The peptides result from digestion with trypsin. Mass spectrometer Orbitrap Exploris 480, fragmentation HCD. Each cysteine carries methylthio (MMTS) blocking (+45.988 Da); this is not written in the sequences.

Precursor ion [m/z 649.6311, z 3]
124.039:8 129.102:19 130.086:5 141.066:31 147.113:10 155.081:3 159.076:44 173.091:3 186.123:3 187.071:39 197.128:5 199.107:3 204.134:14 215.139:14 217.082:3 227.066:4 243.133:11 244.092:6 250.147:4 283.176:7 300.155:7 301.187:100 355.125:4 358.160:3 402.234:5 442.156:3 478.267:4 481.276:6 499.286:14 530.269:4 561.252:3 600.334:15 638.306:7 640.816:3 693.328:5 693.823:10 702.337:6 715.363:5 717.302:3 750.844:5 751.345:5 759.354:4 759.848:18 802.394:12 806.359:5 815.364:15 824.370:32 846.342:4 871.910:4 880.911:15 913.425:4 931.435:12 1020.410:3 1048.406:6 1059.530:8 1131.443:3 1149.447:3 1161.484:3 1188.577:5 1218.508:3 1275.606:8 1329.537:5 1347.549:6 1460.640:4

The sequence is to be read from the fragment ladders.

With m/z 649.6311 and charge 3+, the precursor has a neutral mass of 1945.871 Da.

y-ion series, C-terminus onward, starting at 19.018 (water plus a proton):
y1 147.113: +128.095 = K
y2 204.134: +57.021 = G
y3 301.187: +97.053 = P
y4 402.234: +101.047 = T
y5 499.286: +97.052 = P
y6 600.334: +101.048 = T
y7 715.363: +115.029 = D
y8 802.394: +87.031 = S
y9 931.435: +129.041 = E
y10 1059.530: +128.095 = K
y11 1188.577: +129.047 = E
y12 1275.606: +87.029 = S
From the last y ion to the intact peptide (MH+): 671.27 = residues left unassigned

The b series goes from the N-terminus, and its starting value is a proton (1.007):
b ion 187.071: +186.064 = a gap that fits W, or A + D, or E + G (order open)
b ion 300.155: +113.084 = L/I
b ion 1347.549: +1047.394 = residues left unassigned

From b 300.155, y 1275.606 and the neutral mass: 372.13 = residues left unassigned

Together the steps give <186.064>L<372.13>SEKESDTPTPGK, with each open stretch written as its mass. Each L may be isoleucine.

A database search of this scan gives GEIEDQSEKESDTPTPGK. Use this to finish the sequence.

- GE: calculated 186.064, observed 186.064
- EDQ: calculated 372.128, observed 372.13
The peptide's calculated mass is 1945.875 Da.

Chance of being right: 0.99
Explained peaks:
y1-H2O 129.102
y1-NH3 130.086
y1 147.113
int PG 155.081
a2 159.076
y2-H2O 186.123
b2 187.071
int TP 199.107
y2 204.134
int EI-CO 215.139
int SE 217.082
int EI 243.133
int DQ 244.092
y5++ 250.147
y3-H2O 283.176
b3 300.155
y3 301.187
int IED 358.160
y4 402.234
y5-H2O 481.276
y5 499.286
y10++ 530.269
y6 600.334
y12++ 638.306
y13-H2O++ 693.328
y13-NH3++ 693.823
y13++ 702.337
y7 715.363
y14-H2O++ 750.844
y14-H2O++ isotope 751.345
y14++ 759.848
y8 802.394
y15-H2O++ 815.364
y15++ 824.370
y16-H2O++ 871.910
y16++ 880.911
y9-H2O 913.425
y9 931.435
y10 1059.530
y11 1188.577
y12 1275.606
b12-H2O 1329.537
b12 1347.549